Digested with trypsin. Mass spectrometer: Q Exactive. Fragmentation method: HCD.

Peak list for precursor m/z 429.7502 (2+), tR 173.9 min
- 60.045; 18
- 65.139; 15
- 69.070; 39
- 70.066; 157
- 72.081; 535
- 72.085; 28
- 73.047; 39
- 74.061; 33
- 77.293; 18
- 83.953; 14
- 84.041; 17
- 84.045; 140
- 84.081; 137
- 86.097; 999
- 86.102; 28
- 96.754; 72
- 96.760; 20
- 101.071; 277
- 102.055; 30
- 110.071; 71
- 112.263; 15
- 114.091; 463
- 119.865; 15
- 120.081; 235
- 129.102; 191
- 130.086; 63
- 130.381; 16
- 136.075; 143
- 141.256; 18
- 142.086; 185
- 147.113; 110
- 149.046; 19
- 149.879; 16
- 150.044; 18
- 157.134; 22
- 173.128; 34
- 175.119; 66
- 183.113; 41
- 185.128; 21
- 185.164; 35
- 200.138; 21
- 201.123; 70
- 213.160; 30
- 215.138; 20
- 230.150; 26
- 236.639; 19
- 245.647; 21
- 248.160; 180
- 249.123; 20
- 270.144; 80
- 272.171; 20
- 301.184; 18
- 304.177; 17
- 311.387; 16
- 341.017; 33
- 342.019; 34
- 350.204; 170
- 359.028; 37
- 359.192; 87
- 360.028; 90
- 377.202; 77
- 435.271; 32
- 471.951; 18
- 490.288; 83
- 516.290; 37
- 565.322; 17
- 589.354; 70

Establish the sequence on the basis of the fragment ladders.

Precursor at m/z 429.7502 and 2+, hence neutral mass 857.486 Da.

y ladder, read from the C-terminal end, beginning with water plus a proton (19.018):
y1 147.113: +128.095 = K
y2 248.160: +101.047 = T
y3 377.202: +129.042 = E
y4 490.288: +113.086 = L/I
y5 589.354: +99.066 = V
From: last y ion; to: whole peptide (MH+); difference: 269.14 = a gap (residues unknown)

We read the b series from the N-terminus, starting from a proton (1.007):
b1 142.086: +141.079 = V with the terminal +42.01
b2 270.144: +128.058 = Q

The match is [+42.0106]-VQVIETK (calculated mass 857.486 Da). The masses do not tell L from I, so that choice is not read from the ladders.

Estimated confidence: 0.99
Fragment assignments: imm. V (72.08), imm. T (74.06), imm. E-H2O (84.05), imm. K-NH3 (84.08), imm. L/I (86.10), imm. Q (101.07), imm. E (102.06), a1 (114.09), y1-H2O (129.10), y1-NH3 (130.09), b1 (142.09), y1 (147.11), int(VI-CO) (185.16), int(VI) (213.16), y2-H2O (230.15), y4-H2O²⁺ (236.64), y4²⁺ (245.65), y2 (248.16), b2 (270.14), y6-H2O²⁺ (350.20), y3-H2O (359.19), y3 (377.20), y4 (490.29), y5 (589.35)